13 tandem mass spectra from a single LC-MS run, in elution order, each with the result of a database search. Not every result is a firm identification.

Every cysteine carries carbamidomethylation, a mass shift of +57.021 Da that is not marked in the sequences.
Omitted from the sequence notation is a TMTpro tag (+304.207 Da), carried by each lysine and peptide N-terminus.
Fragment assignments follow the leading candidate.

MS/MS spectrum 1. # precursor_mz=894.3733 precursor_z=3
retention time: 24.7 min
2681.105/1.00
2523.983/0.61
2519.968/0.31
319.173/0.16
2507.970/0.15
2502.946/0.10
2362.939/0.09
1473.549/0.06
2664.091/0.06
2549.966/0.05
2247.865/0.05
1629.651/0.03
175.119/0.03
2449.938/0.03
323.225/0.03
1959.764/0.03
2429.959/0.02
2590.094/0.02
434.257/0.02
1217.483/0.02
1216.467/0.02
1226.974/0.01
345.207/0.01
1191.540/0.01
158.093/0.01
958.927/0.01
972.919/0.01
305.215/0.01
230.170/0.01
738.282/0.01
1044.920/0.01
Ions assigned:
158.093 y1-17
175.119 y1
305.215 tag ion
319.173 y3
434.257 b1
738.282 y7
1191.540 b8-17
1216.467 y12
1473.549 y14
1629.651 y15
1959.764 y19
2247.865 y21
2362.939 b19
2681.105 prec
Assignment: ECQGGSERPCSGNGYCSGDGSR [0.90]
PTMs: only the fixed ones; Calculated mass: 2680.0985 Da; Bonds covered: 8 of 21; From protein: Protein disulfide isomerase Creld2 (Creld2, Q4G063); Neutral mass: 2680.098 Da; Order taken from the database: C2-Q3, G4-E7, P9-C10, S11-Y15, C16-D19, G20-S21

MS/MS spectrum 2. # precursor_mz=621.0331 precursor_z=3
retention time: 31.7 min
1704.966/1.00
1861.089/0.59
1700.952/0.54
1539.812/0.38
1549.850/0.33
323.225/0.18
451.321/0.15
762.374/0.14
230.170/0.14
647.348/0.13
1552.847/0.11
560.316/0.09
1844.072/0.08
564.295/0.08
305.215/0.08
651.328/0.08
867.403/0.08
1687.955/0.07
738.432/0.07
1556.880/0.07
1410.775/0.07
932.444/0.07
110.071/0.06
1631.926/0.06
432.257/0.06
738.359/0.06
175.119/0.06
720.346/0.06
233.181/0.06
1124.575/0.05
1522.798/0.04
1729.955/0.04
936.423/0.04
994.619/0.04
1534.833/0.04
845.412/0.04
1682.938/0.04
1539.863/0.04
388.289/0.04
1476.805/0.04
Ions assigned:
305.215 tag ion
451.321 y1
738.432 y4
994.619 b3
1124.575 y7
1410.775 b7
1861.089 prec
Assignment: KQEEGTEK [0.90]
PTMs: only the fixed ones; Calculated mass: 1860.0774 Da; Bonds covered: 4 of 7; From protein: Ecotropic viral integration site 2A (Evi2a, A6HH89); Neutral mass: 1860.077 Da; Order taken from the database: Q2-E3, G5-E7

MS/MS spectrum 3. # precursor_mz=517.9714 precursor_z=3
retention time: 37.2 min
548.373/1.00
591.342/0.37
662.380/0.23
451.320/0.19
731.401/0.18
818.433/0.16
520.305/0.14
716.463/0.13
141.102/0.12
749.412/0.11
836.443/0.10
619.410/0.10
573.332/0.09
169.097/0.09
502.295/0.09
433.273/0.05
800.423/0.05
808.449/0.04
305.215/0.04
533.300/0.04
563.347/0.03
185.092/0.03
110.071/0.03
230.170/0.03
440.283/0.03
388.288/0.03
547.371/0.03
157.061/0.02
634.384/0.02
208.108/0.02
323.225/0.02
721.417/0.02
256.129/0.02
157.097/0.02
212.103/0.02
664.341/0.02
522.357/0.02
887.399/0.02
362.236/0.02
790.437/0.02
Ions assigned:
141.102 int PA-28
157.097 int SP-28
169.097 int PA
185.092 int SP
256.129 int SPA
305.215 tag ion
362.236 b1
433.273 b2
451.320 y1
502.295 b3-18
520.305 b3
548.373 y2
563.347 a4
573.332 b4-18
591.342 b4
619.410 y3
634.384 a5
662.380 b5
716.463 y4
721.417 a6
731.401 b6-18
749.412 b6
808.449 a7
818.433 b7-18
836.443 b7
Assignment: GASAASSPAPK [0.99]
PTMs: only the fixed ones; Calculated mass: 1550.8914 Da; Bonds covered: 10 of 10; From protein: H1.10 linker histone (H1f10, D3ZIX4); Neutral mass: 1550.892 Da; Order taken from the database: none

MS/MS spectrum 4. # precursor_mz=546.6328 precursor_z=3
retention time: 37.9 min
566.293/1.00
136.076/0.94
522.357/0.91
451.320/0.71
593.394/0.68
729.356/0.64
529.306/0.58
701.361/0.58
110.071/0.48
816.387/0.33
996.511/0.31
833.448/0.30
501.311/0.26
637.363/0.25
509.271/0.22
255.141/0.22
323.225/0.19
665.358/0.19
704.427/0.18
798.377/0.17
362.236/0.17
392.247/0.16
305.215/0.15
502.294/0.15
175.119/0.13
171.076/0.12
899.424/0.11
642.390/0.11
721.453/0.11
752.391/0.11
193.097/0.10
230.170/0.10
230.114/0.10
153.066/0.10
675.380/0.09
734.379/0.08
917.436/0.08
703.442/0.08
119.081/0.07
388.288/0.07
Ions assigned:
136.076 Y immonium
230.114 int TQ
305.215 tag ion
362.236 b1
451.320 y1
502.294 b3-64
509.271 b2
522.357 y2
566.293 b3
593.394 y3
665.358 b4-64
701.361 a4
703.442 y4-18
704.427 y4-17
721.453 y4
729.356 b4
752.391 b5-64
798.377 b5-18
816.387 b5
899.424 b6-18
917.436 b6
Assignment: GM(ox)GYSTQAAK [0.99]
PTMs: oxidation on M2; Calculated mass: 1636.8740 Da; Bonds covered: 9 of 9; From protein: Negative regulator of ubiquitin-like proteins 1 (Nub1, A0ABK0LZ87); Neutral mass: 1636.877 Da; Order taken from the database: none

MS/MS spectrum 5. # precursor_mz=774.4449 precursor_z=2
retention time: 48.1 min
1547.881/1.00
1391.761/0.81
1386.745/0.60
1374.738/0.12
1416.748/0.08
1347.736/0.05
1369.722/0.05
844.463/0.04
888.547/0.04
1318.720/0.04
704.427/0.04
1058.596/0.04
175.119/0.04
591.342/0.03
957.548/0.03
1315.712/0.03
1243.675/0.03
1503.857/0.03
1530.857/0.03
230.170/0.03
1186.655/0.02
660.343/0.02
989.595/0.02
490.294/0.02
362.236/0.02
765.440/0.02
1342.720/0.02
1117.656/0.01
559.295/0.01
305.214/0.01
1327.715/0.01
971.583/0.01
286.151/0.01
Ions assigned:
175.119 y1
286.151 y2-17
305.214 tag ion
362.236 b1
490.294 b2
559.295 y4
591.342 b3
660.343 y5
704.427 b4
765.440 prec-18^2+
844.463 y7
888.547 b6
957.548 y8
971.583 b7-18
989.595 b7
1058.596 y9
1117.656 b8
1186.655 y10
1547.881 prec
Assignment: GQTLALTQQQR [0.90]
PTMs: only the fixed ones; Calculated mass: 1546.8752 Da; Bonds covered: 8 of 10; From protein: Calcium-transporting ATPase type 2C member 1 (Atp2c1, Q64566); Neutral mass: 1546.875 Da; Order taken from the database: A5-L6

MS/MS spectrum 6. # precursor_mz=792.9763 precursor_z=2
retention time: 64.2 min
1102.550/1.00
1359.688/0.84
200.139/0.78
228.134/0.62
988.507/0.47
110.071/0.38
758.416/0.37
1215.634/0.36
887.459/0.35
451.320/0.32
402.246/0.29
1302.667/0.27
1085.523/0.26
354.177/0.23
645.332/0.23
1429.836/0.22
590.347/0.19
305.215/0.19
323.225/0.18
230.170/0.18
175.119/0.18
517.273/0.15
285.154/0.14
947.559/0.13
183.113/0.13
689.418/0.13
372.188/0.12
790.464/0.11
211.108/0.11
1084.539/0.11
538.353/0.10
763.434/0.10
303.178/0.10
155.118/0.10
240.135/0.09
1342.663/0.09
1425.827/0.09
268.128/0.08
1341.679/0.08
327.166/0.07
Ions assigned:
305.215 tag ion
451.320 y1
538.353 y2
Assignment: ATAVDIATSK [0.60] or PSVTSTIGSK [0.15]
The evidence is split between these peptides.
Neutral mass: 1583.938 Da

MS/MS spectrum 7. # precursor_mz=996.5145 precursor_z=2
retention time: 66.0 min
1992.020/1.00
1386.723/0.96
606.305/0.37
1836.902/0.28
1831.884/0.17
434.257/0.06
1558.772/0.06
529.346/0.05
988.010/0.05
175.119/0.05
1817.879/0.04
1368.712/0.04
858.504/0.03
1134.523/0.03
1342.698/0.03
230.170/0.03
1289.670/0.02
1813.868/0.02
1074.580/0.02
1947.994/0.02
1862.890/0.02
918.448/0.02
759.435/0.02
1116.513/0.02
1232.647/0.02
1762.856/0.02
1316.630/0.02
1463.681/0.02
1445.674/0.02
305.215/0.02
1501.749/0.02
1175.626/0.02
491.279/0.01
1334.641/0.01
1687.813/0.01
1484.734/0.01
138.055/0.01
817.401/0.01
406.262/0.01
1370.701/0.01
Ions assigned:
175.119 y1
305.215 tag ion
406.262 a1
434.257 b1
491.279 b2
529.346 y5
606.305 b3
759.435 y7
817.401 b6
858.504 y8
918.448 b7
1074.580 y10
1116.513 b9-18
1134.523 b9
1175.626 y11
1232.647 y12
1289.670 y13
1316.630 b11-18
1334.641 b11
1368.712 y14-18
1386.723 y14
1445.674 b12-18
1463.681 b12
1484.734 y15-17
1501.749 y15
1558.772 y16
1992.020 prec
Assignment: EGDPGGTSEVTEAALVR [0.99]
PTMs: only the fixed ones; Calculated mass: 1991.0132 Da; Bonds covered: 12 of 16; From protein: Tubulin gamma complex component 3 (Tubgcp3, A0A8I6GLP6); Neutral mass: 1991.014 Da; Order taken from the database: S8-E9, A13-V16

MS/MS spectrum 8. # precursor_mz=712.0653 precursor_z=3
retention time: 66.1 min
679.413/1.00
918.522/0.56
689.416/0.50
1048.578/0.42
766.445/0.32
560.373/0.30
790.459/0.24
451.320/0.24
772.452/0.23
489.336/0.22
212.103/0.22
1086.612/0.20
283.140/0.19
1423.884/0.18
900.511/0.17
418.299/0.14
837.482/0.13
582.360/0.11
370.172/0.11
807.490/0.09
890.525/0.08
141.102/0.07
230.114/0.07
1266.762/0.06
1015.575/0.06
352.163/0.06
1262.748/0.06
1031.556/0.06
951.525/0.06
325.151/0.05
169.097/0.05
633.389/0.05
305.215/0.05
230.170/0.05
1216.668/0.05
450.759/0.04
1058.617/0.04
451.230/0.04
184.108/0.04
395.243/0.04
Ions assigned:
141.102 int PA-28
169.097 int PA
184.108 int PN-28
212.103 int PN
230.114 int TQ
283.140 int APN
305.215 tag ion
370.172 int PNAS
418.299 b1
451.230 int PAPNA
451.320 y1
489.336 b2
560.373 b3
582.360 y2
679.413 y3
689.416 b4
766.445 y4
772.452 b5-18
790.459 b5
837.482 y5
890.525 a6
900.511 b6-18
918.522 b6
951.525 y6
1015.575 b7
1031.556 y7-17
1048.578 y7
1058.617 a8
1086.612 b8
1216.668 y9
Assignment: LAAETQPAPNASPMK [0.99]
PTMs: only the fixed ones; Calculated mass: 2133.1749 Da; Bonds covered: 14 of 14; Neutral mass: 2133.174 Da; Order taken from the database: none

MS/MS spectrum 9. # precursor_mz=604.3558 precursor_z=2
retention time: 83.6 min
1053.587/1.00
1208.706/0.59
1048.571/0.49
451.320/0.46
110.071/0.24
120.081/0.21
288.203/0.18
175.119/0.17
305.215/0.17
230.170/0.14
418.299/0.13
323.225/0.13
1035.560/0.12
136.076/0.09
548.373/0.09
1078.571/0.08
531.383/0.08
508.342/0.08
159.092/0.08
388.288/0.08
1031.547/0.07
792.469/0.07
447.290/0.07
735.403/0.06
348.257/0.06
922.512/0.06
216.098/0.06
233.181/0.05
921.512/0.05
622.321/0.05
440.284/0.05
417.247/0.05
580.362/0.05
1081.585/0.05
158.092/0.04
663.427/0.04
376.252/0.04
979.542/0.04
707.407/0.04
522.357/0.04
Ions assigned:
158.092 y1-17
175.119 y1
288.203 y2
305.215 tag ion
417.247 y3
418.299 b1
531.383 b2
Assignment: ILMEEIR [0.65] or LLMEELR [0.25]
These differ only by I and L, which have the same mass.
Neutral mass: 1206.697 Da

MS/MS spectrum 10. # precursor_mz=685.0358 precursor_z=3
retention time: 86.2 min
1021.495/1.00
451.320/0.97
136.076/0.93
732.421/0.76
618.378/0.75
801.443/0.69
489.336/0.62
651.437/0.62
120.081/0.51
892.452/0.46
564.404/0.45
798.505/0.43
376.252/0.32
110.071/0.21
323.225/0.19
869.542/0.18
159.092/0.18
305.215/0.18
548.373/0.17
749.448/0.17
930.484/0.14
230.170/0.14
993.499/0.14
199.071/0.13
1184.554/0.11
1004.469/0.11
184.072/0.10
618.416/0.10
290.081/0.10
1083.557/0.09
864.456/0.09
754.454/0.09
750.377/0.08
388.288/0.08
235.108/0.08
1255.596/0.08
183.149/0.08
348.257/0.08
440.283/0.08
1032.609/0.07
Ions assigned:
120.081 F immonium
136.076 Y immonium
235.108 int YA
290.081 int CE
305.215 tag ion
348.257 a1
376.252 b1
451.320 y1
489.336 b2
564.404 y2
618.378 b3
651.437 y3
732.421 b4
798.505 y4
864.456 a5
869.542 y5
892.452 b5
993.499 a6
1004.469 b6-17
1021.495 b6
1032.609 y6
1184.554 b7
1255.596 b8
Assignment: AIENCEYAFSLK [0.99]
PTMs: only the fixed ones; Calculated mass: 2052.0847 Da; Bonds covered: 11 of 11; From protein: Mothers against decapentaplegic homolog 2 (Smad2, O70436); Neutral mass: 2052.086 Da; Order taken from the database: none

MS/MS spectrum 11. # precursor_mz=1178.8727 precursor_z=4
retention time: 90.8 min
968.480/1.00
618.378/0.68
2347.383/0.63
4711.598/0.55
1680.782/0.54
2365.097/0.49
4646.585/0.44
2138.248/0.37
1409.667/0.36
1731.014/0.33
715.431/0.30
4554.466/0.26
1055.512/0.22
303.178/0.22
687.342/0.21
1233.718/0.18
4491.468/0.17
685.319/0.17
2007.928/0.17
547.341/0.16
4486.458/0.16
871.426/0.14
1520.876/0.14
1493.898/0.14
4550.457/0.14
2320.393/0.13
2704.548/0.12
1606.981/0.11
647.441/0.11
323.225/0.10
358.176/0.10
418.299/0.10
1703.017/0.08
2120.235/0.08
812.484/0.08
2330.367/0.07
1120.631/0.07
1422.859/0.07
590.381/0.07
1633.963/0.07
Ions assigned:
303.178 y2
358.176 int PPY
418.299 b1
547.341 b2
590.381 a3
618.378 b3
685.319 int PPYPTE
687.342 y6
715.431 b4
812.484 b5
871.426 y8
968.480 y9
1055.512 y10
1120.631 b8
1233.718 b9
1409.667 y13
1680.782 y16
2007.928 y19
2120.235 b16-18
2138.248 b16
2330.367 b18-18
2365.097 y22
Assignment: LEAPPPPNLGSGLGTKPLPPYPTEPSSPEQSPPSPATDQR [0.90]
PTMs: only the fixed ones; Calculated mass: 4711.4630 Da; Bonds covered: 17 of 39; Neutral mass: 4711.462 Da; Order taken from the database: P6-N8, G10-K16, P17-L18, P19-Y21, P22-E24, P25-S27, P28-Q30, P33-S34, P35-D38, Q39-R40

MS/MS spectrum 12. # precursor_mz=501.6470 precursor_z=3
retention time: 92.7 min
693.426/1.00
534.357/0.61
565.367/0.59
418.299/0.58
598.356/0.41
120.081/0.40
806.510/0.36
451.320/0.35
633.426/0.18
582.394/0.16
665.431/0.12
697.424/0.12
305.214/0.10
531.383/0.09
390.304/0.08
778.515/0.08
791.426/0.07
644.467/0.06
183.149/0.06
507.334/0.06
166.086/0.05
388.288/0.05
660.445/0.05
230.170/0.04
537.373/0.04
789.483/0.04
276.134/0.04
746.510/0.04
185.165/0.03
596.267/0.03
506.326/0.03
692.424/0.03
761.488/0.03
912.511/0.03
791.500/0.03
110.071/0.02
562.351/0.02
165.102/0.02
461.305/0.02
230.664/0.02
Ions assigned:
120.081 F immonium
276.134 int FQ
305.214 tag ion
390.304 a1
418.299 b1
451.320 y1
534.357 y2-64
537.373 a2
565.367 b2
598.356 y2
633.426 y3-64
665.431 a3
693.426 b3
697.424 y3
746.510 y4-64
778.515 a4
789.483 b4-17
806.510 b4
Assignment: LFQLVM(ox)K [0.99]
PTMs: oxidation on M6; Calculated mass: 1501.9188 Da; Bonds covered: 6 of 6; From protein: WD repeat domain 47 (Wdr47, G3V9M3); Neutral mass: 1501.919 Da; Order taken from the database: none

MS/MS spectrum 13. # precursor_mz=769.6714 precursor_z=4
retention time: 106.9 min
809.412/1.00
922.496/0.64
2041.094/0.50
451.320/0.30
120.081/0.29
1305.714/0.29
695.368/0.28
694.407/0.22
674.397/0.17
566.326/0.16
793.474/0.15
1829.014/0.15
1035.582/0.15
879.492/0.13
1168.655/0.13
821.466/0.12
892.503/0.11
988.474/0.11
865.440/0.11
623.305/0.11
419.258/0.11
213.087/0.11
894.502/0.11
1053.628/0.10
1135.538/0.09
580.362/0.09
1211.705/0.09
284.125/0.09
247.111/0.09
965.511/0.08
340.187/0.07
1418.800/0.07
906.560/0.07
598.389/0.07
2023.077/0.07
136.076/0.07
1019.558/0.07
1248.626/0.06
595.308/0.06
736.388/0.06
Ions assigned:
120.081 F immonium
213.087 int PD
284.125 int PDA
340.187 int PEL
419.258 b1
451.320 y1
566.326 b2
580.362 y2
623.305 int PDAPEL
694.407 y3
695.368 b3
793.474 y4
809.412 b4
879.492 y12^2+
894.502 a5
906.560 y5
922.496 b5
1035.582 b6
1053.628 y6
1168.655 y7
1305.714 y8
1418.800 y9
1829.014 y13
2041.094 y15
Assignment: NFENLIPDAPELIHDFLVNEK [0.99]
PTMs: only the fixed ones; Calculated mass: 3074.6574 Da; Bonds covered: 17 of 20; From protein: Coatomer subunit beta (Copb1, P23514); Neutral mass: 3074.656 Da; Order taken from the database: P7-D8, P10-L12

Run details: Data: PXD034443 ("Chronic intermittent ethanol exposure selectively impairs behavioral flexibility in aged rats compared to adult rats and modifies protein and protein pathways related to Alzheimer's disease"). Species sampled: Rattus norvegicus. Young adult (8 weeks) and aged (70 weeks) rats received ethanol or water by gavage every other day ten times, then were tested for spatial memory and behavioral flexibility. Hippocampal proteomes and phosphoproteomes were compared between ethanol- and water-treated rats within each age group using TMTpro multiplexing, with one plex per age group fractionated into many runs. Enzyme: trypsin. Note that the instrument was Q Exactive HF.